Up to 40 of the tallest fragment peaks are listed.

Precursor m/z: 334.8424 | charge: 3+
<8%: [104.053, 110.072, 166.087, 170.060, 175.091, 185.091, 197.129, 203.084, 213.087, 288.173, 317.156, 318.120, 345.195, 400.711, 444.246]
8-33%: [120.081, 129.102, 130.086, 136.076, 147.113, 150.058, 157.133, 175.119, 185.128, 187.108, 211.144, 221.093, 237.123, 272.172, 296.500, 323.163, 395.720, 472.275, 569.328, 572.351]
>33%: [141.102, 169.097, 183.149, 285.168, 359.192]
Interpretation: DPTNFRPR
Chance of being right: 0.99
PTMs: none
Elemental formula: C43H67N15O13
Monoisotopic mass: 1001.5043 Da
Matched intensity: 18%
Backbone bonds with an ion: 6 of 7
Measured neutral mass: 1001.505 Da
Residues the ladder does not order: F5-R6
Peak labels: y_6^2 395.72, immonium F 120.08, y_1 175.12, y_7^3 296.50, y_2 272.17, y_7^2 444.25, a_2 185.09, y_4^2 288.17, b_2 213.09, y_5^2 345.20

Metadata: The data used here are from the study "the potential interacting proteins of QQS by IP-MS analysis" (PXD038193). In terms of species, the sample is from Arabidopsis thaliana. Cleaved with trypsin. Instrument: LTQ, HCD.